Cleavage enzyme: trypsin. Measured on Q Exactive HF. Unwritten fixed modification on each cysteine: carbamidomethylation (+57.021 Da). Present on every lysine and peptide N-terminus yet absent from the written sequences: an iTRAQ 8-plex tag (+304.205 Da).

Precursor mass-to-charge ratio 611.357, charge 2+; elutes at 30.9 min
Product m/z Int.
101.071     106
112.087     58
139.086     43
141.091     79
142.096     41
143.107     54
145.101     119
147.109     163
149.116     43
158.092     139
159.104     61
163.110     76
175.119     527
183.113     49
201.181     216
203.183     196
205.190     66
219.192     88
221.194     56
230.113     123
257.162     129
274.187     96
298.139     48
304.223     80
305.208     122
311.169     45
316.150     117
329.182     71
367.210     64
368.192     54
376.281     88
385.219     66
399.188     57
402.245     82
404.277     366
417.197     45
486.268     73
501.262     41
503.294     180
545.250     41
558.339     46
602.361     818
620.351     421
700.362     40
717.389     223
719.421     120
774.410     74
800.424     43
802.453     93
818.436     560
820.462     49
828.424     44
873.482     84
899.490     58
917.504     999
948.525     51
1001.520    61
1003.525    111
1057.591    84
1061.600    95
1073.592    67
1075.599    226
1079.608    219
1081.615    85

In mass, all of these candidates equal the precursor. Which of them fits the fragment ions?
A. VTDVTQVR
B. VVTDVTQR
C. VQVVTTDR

Option A: VTDVTQVR. Ion matches (b and y): 12 for A, 5 for B and 3 for C.

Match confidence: 0.99
Fragment ions: 602.361 is y5; 818.436 is y7; 175.119 is y1; 620.351 is b3; 404.277 is b1; 717.389 is y6; 503.294 is y4; 158.092 is y1-NH3; 257.162 is y2-NH3; 230.113 is internal TQ; 719.421 is b4; 316.150 is internal TDV; 101.071 is Q immonium; 274.187 is y2; 802.453 is b5-H2O; 376.281 is a1; 402.245 is y3; 486.268 is y4-NH3; 329.182 is internal VTQ; 385.219 is y3-NH3; 112.087 is R-NH3 immonium; 948.525 is b6; 820.462 is b5; 298.139 is internal TDV-H2O; 417.197 is internal TDVT; 311.169 is internal VTQ-H2O; 800.424 is y7-H2O; 700.362 is y6-NH3